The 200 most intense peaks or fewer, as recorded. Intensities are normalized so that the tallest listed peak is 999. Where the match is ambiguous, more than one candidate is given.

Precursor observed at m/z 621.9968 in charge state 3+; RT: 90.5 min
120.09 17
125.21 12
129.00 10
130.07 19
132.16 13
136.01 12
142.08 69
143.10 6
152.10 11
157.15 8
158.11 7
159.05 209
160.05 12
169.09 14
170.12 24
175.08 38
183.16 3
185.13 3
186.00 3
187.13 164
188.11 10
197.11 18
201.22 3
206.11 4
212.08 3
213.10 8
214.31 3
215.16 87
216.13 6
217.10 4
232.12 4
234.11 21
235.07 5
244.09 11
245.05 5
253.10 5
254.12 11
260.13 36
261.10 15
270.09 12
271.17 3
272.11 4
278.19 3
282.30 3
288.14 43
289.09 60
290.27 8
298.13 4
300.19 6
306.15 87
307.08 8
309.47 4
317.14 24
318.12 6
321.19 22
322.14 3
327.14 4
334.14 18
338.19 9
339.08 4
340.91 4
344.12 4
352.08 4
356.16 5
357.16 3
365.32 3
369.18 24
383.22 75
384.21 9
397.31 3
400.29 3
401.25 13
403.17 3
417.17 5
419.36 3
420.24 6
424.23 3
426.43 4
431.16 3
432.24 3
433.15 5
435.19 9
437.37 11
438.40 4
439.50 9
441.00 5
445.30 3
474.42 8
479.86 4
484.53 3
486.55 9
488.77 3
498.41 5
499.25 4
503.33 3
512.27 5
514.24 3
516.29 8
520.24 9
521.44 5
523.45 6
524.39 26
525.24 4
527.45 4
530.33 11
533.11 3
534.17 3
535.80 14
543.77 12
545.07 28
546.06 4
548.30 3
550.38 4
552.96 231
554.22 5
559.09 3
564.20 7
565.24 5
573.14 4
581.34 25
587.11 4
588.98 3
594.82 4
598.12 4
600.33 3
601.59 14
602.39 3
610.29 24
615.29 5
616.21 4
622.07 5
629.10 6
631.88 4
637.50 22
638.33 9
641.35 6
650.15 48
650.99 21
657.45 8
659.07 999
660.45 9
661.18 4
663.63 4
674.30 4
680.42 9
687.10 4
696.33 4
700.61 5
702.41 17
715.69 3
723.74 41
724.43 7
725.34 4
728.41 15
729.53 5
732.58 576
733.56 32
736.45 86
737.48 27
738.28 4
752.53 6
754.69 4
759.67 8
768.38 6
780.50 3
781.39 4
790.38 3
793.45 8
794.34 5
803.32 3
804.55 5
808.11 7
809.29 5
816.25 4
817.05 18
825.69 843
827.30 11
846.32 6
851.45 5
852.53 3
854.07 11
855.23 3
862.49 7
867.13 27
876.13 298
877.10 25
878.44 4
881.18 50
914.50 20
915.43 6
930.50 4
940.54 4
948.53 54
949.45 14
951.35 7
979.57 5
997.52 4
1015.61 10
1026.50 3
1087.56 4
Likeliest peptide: ITWFPDRPDVLSVYR
Estimated confidence: 0.99
Elemental formula: C88H130N22O23
Theoretical neutral mass: 1862.9679 Da
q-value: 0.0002
Protein: Aminopeptidase N (pepN, A0ABU5LS75)
Order taken from the database: P8-D9, S12-Y14
Matched peaks: 659.07 is y11^2; 825.69 is y13^2; 732.58 is y12^2; 876.13 is y14^2; 552.96 is y9^2; 159.05 is imm W; 187.13 is a2; 215.16 is b2; 736.45 is y6; 383.22 is b3-H2O; 948.53 is y8; 175.08 is y1; 867.13 is y14-H2O^2; 737.48 is y6 13C; 524.39 is y4; 610.29 is y10^2; 637.50 is y5; 321.19 is y2-NH3; 949.45 is y8 13C; 384.21 is b3-H2O 13C; 638.33 is y5 13C; 525.24 is y4 13C

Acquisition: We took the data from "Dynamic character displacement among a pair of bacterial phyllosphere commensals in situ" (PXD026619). Organisms in this study: Rhizobium sp. Leaf68 and Sphingomonas sp. Leaf257. Proteolytic enzyme: trypsin. MS/MS on Orbitrap Fusion, fragmentation by HCD. Fragments were measured at unit resolution, so match them within 0.5 m/z.